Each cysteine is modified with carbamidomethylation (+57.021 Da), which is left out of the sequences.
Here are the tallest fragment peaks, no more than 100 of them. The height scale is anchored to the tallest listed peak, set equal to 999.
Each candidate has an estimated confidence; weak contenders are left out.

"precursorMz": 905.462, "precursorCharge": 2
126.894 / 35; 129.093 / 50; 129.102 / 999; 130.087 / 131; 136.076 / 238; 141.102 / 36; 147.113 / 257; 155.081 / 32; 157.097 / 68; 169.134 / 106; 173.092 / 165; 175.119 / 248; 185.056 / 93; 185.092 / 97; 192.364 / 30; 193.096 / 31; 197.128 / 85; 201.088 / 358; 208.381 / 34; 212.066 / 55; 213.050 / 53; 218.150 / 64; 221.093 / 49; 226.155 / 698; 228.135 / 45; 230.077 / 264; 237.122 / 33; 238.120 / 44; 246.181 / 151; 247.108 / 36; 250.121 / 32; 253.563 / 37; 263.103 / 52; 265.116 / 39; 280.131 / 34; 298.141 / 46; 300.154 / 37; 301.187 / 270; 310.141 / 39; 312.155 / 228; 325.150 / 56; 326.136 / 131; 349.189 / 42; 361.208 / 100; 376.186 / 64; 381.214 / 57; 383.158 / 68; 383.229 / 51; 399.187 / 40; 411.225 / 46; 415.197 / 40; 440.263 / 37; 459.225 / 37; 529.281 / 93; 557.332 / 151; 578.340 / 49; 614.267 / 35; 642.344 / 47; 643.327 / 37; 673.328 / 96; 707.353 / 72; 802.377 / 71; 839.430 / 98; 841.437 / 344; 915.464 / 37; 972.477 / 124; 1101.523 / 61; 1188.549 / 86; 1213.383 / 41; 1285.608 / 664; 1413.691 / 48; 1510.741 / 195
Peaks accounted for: y(1) = 175.119 | y(5) = 673.328 | y(6) = 802.377 | y(7) = 915.464 | y(8) = 972.477 | y(9) = 1101.523 | y(10) = 1188.549 | y(11) = 1285.608 | y(12) = 1413.691 | y(12)++ = 707.353 | y(13) = 1510.741 | b(2) = 201.088 | b(3) = 300.154 | a(2) = 173.092 | immonium Y = 136.076
Possible identities: {"AEVPKPSEGIEYTYAR": "99%"}
Matched intensity: 29%
Cleavages seen: 11 of 15
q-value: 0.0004
From protein: Cytoplasmic dynein 2 light intermediate chain 1 (D1BLIC, Q7XA07)
Location: 66-81
Species: Chlamydomonas reinhardtii

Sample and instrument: Sample organism: Chlamydomonas reinhardtii. Experimental condition: strain: M32; genotype: wild type; material: isolated cilia. The peptides come from proteins digested with trypsin. MS/MS on Q Exactive HF, fragmentation by HCD.